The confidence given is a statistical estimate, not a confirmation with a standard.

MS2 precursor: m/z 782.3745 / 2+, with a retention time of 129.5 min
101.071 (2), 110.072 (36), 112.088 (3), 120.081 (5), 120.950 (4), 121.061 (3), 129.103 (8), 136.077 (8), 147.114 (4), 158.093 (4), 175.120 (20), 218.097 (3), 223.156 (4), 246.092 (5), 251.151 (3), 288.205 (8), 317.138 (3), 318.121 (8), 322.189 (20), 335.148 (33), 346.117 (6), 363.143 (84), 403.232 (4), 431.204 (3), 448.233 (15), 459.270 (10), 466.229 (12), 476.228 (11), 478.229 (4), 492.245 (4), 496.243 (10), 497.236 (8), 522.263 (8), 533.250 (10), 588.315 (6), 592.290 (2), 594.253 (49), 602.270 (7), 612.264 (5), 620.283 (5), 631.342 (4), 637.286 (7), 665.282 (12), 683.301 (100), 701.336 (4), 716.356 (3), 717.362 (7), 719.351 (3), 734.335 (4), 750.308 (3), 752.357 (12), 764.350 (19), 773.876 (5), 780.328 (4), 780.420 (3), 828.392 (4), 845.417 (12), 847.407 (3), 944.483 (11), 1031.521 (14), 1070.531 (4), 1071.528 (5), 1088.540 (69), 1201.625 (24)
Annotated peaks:
y1 +R	175.12
y2 +L	288.21
y4 +GN	459.27
y5 +E	588.32
y6 +E	717.36
y7 +Q	845.42
y8 +V	944.48
y9 +S	1031.52
y10 +G	1088.54
y11 +L	1201.63
b3 +(-17.03)-QNH	363.14
b4 +L	476.23
b5 +G	533.25
b6 +S	620.28
b7 +V	719.35
b8 +Q	847.41
y1-NH3	158.09
y7-NH3	828.39
y10-H2O	1070.53
b3-NH3	346.12
b6-H2O	602.27
b7-H2O	701.34
a3	335.15
a4	448.23
a6	592.29
p-NH3 2+	773.88
int(HL-CO)	223.16
int(HL)	251.15
imm. Q	101.07
imm. H	110.07
imm. R-NH3	112.09
y10-H2O M+1	1071.53
What it could be: {"(-17.03)-QNHLGSVQEEGNLR": "90%"}
Mods: cyclisation to pyroglutamate on the N-terminus | Elemental formula: C64H102N22O24 | Theoretical neutral mass: 1562.7437 Da | Matched intensity: 55% | Backbone bonds with an ion: 10 of 13

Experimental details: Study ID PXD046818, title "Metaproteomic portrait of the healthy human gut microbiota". Sample conditions: organism: human gut metagenome; material: feces; clinical group: healthy. Proteolytic enzyme: trypsin. MS instrument: orbitrap | fragmentation: HCD.